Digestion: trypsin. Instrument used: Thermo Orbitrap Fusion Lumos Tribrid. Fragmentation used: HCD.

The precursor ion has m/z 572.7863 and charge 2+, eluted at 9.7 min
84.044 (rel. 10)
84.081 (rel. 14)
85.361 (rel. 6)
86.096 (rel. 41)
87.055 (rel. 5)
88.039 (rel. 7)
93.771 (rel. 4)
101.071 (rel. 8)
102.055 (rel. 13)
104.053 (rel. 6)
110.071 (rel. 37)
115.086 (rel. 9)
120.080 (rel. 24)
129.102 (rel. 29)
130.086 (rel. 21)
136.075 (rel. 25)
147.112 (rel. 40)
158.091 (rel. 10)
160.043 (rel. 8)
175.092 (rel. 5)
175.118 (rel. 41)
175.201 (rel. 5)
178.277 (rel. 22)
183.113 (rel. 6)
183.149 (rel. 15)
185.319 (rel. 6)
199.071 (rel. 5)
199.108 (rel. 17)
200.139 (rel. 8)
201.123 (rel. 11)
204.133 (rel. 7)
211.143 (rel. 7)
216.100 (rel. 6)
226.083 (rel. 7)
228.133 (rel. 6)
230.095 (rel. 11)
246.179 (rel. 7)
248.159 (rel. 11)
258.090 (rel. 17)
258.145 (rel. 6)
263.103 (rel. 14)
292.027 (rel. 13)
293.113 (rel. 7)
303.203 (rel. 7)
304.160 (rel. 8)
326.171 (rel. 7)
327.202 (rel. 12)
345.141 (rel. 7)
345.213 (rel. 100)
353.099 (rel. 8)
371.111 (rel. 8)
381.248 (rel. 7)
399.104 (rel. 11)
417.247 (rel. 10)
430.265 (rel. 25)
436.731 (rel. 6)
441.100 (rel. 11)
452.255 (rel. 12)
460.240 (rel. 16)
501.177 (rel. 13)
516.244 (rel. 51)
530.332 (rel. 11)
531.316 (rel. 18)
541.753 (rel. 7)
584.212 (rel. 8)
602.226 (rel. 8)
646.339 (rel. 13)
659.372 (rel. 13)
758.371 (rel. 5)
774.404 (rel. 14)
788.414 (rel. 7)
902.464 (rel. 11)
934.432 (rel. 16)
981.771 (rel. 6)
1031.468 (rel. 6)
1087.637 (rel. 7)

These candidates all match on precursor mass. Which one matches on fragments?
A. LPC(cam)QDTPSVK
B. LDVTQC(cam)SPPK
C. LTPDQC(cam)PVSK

Answer: A
How many b and y ions match? 10 for A, 3 for B and 4 for C.

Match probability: 0.99
Peaks accounted for: 84.044 [imm Q-NH3]; 84.081 [imm K-NH3]; 86.096 [imm L/I]; 88.039 [imm D]; 101.071 [imm Q]; 129.102 [y1-H2O]; 130.086 [y1-NH3]; 147.112 [y1]; 183.149 [a2]; 211.143 [b2]; 246.179 [y2]; 345.141 [internal QDT]; 430.265 [y4]; 501.177 [internal PC(cam)QD]; 516.244 [y9²⁺]; 531.316 [y5]; 602.226 [internal PC(cam)QDT]; 646.339 [y6]; 774.404 [y7]; 934.432 [y8]; 1031.468 [y9]